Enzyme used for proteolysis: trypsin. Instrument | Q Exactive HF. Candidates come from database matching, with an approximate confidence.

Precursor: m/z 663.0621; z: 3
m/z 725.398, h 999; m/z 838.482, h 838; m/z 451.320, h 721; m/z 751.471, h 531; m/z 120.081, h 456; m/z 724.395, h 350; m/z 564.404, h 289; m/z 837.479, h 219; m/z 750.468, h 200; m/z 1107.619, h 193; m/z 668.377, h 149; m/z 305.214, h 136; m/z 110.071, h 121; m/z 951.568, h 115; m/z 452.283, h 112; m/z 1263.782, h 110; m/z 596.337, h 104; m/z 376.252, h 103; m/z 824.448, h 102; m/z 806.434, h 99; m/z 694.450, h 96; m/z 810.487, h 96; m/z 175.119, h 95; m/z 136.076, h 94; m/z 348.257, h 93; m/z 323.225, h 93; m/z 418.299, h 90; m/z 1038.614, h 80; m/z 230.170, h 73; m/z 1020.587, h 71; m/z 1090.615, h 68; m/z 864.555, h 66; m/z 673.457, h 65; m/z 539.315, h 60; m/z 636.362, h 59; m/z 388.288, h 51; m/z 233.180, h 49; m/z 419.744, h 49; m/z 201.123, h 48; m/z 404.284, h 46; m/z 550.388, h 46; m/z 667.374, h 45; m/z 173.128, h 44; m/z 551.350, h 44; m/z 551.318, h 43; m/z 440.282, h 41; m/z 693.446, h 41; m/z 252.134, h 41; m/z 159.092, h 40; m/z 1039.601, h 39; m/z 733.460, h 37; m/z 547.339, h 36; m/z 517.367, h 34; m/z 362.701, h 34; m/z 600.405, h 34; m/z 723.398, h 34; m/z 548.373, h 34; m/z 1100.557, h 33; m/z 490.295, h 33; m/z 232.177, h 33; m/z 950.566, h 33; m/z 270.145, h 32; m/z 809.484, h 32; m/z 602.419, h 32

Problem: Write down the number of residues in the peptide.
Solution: Residues: 14.

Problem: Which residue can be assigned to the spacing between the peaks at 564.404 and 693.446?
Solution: The step is 129.042; glutamate (E) has residue mass 129.043 and matches it.

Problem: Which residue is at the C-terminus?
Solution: K = lysine.

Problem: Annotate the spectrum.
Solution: 451.320 = y1 +K(tmtpro), 564.404 = y2 +L, 693.446 = y3 +E, 750.468 = y4 +G, 1263.782 = y9, 376.252 = b1 +(tmtpro)-A, 539.315 = b2 +Y, 596.337 = b3 +G, 667.374 = b4 +A, 724.395 = b5 +G, 837.479 = b6 +L, 950.566 = b7 +L, 1020.587 = y7-NH3, 348.257 = a1, 809.484 = a6, 136.076 = imm(Y), 305.214 = cleaved tag

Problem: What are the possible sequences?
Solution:
* (tmtpro)-AYGAGLLSSIGELK(tmtpro) 99%

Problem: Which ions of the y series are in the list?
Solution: y1, y2, y3, y4 and y9.